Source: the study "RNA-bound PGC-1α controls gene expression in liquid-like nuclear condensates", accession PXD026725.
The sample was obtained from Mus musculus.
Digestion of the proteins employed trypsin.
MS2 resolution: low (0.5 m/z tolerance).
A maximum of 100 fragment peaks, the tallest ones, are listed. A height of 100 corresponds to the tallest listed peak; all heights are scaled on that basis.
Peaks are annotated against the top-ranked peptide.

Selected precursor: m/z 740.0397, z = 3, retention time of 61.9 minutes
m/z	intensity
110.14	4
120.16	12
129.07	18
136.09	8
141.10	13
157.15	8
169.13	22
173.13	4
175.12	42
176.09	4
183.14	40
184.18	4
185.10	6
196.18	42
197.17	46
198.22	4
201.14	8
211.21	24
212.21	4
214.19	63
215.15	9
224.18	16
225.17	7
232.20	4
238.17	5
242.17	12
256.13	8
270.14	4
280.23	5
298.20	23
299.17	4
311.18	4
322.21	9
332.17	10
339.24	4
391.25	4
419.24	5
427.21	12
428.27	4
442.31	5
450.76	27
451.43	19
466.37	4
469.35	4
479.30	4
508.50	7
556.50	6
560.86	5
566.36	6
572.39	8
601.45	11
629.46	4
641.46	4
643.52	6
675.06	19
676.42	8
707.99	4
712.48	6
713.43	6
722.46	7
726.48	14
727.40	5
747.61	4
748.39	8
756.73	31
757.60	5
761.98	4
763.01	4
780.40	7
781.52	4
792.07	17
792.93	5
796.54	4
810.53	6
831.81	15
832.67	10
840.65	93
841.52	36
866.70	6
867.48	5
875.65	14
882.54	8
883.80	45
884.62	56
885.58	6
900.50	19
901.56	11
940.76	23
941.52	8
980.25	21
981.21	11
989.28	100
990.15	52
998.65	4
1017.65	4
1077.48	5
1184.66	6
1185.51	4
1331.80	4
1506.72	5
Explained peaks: 175.12 = y(1) +R, 427.21 = y(3) +HD, 900.50 = y(7), 601.45 = y(10)++ +GED, 675.06 = y(11)++ +F, 756.73 = y(12)++ +Y, 792.07 = y(13)++ +A, 840.65 = y(14)++ +P, 883.80 = y(15)++ +S, 940.76 = y(16)++ +L, 989.28 = y(17)++ +P, 242.17 = b(2) +QL, 339.24 = b(3) +P, 1017.65 = b(9), 157.15 = y(1)-H2O, 566.36 = y(4)-NH3, 882.54 = y(7)-H2O, 980.25 = y(17)-H2O++, 224.18 = b(2)-H2O, 322.21 = b(3)-NH3, 214.19 = a(2), 311.18 = a(3), 110.14 = H immonium, 120.16 = F immonium, 136.09 = Y immonium, 428.27 = y(3) isotope, 901.56 = y(7) isotope
Top hit: QLPLSPAYFGEDGIFRHDR
Assignment confidence: 99%
Formula: C101H148N28O29
Precursor error: +0.3 ppm
Intensity explained: 44%
Bond coverage: 11 of 18
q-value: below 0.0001
Protein: Pre-B-cell leukemia transcription factor-interacting protein 1 (Pbxip1, Q3TVI8)
Protein positions: 631-649
Organism: Mus musculus